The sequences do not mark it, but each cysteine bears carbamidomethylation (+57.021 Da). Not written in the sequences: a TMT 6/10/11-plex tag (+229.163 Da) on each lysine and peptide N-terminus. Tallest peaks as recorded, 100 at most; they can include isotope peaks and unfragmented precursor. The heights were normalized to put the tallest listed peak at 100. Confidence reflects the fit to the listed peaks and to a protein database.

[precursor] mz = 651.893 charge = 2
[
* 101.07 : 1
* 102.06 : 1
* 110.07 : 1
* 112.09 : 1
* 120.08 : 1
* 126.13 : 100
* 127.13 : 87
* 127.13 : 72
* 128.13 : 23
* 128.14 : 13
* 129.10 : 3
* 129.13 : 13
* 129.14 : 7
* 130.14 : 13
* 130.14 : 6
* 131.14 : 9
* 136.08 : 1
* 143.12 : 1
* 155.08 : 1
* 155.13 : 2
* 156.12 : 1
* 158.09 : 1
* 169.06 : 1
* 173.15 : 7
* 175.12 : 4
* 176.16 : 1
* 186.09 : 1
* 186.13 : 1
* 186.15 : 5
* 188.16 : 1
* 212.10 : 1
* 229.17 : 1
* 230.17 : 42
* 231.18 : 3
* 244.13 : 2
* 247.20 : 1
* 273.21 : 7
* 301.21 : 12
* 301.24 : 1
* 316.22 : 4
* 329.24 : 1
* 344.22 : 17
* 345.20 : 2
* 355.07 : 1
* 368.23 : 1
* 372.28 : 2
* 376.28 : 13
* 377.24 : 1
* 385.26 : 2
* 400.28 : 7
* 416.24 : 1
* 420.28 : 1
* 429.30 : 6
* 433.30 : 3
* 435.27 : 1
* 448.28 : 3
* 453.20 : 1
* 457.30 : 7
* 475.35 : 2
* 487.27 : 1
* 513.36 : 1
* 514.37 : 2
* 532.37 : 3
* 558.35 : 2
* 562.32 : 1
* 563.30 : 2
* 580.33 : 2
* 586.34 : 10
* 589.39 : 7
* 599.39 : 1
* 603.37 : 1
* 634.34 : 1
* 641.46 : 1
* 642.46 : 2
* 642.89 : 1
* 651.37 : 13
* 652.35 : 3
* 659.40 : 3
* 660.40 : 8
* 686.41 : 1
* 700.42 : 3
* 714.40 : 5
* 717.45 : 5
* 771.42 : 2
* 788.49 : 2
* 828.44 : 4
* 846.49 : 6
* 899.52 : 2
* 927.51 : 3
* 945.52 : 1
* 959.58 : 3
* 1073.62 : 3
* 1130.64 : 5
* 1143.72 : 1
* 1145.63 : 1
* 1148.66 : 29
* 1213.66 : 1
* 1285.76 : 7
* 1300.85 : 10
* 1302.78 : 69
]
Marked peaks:
y1 +K	376.28
y2 +V	475.35
y3 +G	532.37
y4 +G	589.39
y5 +Q	717.45
y6 +E	846.49
y7 +I	959.58
b1 +N	344.22
b2 +I	457.30
b3 +E	586.34
b4 +Q	714.40
b5 +G	771.42
b6 +G	828.44
b7 +V	927.51
y5-NH3	700.42
a1	316.22
a2	429.30
a3	558.35
a4	686.41
a7	899.52
precursor-H2O(2+)	642.89
precursor	1302.78
Q immonium	101.07
E immonium	102.06
whole tag	230.17
tag reporter	126.13
tag reporter	127.13
tag reporter	127.13
tag reporter	128.13
tag reporter	128.14
tag reporter	129.13
tag reporter	129.14
tag reporter	130.14
tag reporter	130.14
tag reporter	131.14
whole tag M+1	231.18
Top hit: NIEQGGVK
Assignment confidence: firm, 99%
Formula: C51[13C]8H101N13[15N]2O17
Intensity explained: 75%
Cleavages seen: 7 of 7
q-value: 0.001
Source protein: Tyrosine--tRNA ligase (tyrS, Q0KED1)
Stretches of unproven order: none

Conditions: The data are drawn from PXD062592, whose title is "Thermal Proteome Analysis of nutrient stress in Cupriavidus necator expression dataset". Source organism: Cupriavidus necator H16. Recorded for this sample: strain: H16; material: cells. Enzymatic digestion was performed using trypsin. Acquisition instrument: Q Exactive. The software merged each recognised isotope cluster into one peak at charge 1.